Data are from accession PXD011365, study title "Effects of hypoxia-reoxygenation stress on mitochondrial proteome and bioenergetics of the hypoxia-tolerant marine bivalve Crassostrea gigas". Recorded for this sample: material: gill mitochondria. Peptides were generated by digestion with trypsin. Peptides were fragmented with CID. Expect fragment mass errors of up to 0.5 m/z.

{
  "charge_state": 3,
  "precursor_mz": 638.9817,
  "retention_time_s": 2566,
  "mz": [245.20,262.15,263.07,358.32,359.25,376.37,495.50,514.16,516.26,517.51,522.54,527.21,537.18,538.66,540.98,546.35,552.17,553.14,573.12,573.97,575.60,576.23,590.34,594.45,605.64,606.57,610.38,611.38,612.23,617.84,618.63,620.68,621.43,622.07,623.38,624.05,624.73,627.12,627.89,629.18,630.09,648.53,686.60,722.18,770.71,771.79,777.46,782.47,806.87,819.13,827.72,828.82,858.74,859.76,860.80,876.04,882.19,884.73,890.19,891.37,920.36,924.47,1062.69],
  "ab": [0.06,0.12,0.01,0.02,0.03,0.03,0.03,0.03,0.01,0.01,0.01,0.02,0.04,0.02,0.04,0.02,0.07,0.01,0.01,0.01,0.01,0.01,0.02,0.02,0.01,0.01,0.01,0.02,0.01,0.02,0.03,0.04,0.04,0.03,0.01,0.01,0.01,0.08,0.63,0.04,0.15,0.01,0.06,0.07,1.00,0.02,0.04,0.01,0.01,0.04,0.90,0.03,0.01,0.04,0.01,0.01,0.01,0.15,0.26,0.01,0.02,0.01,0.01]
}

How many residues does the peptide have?
It has 17 residues.

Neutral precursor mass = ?
1913.923 Da, where the mass equals 3 times (m/z − 1.00728).

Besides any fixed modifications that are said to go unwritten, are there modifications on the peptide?
No, nothing to report.

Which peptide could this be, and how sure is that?
FNNPAIADLSDENRPNK (0.99)

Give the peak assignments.
770.71 = y14++; 827.72 = y15++ or b15++; 630.09 = y11++; 884.73 = y16++ or b16++; 262.15 = b2; 552.17 = y15+++; 245.20 = b2-NH3; 686.60 = y12++

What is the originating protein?
Mitochondria-eating protein (A0A8W8KW81), residues 547 to 563; it is shared, with other genes numbering 2.

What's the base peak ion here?
The signal at m/z 770.71 is annotated y14++: the last 14 residues (PAIADLSDENRPNK), charge 2+.